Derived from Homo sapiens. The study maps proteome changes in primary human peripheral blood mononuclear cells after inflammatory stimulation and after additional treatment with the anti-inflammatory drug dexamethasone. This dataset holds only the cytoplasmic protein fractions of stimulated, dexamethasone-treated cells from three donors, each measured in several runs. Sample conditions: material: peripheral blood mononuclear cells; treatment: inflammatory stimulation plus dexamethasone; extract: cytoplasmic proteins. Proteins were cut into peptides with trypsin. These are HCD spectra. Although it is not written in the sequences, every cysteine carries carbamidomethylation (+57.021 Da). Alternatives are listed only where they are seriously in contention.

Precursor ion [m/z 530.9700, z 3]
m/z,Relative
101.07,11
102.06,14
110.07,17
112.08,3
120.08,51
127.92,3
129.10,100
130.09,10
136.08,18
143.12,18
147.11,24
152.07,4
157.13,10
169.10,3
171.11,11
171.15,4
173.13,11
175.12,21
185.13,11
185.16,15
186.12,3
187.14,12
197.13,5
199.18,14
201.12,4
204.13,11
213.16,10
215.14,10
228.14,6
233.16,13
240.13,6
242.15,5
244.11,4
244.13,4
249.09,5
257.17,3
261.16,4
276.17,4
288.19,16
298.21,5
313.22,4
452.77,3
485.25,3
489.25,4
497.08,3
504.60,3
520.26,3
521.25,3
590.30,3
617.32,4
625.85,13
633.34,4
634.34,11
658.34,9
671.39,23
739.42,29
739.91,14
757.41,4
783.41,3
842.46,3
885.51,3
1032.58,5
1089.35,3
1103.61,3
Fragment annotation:
120.08,imm. F
129.10,y1-H2O
130.09,y1-NH3
143.12,a2
147.11,y1
171.11,b2
186.12,y2-H2O
204.13,y2
228.14,b3
244.13,y3-NH3
261.16,y3
625.85,y12 2+
658.34,y7
739.42,y15 2+
757.41,y8
885.51,y9
1032.58,y10
1103.61,y11
Best candidate: IGGIFAFKVKDGPGGK - 99%
Chemical formula: C75H119N19O19
Source protein: Sterol carrier protein 2 (SCP2, P22307)
Protein's organism: Homo sapiens
Observed mass: 1589.888 Da
Order taken from the database: K10-P13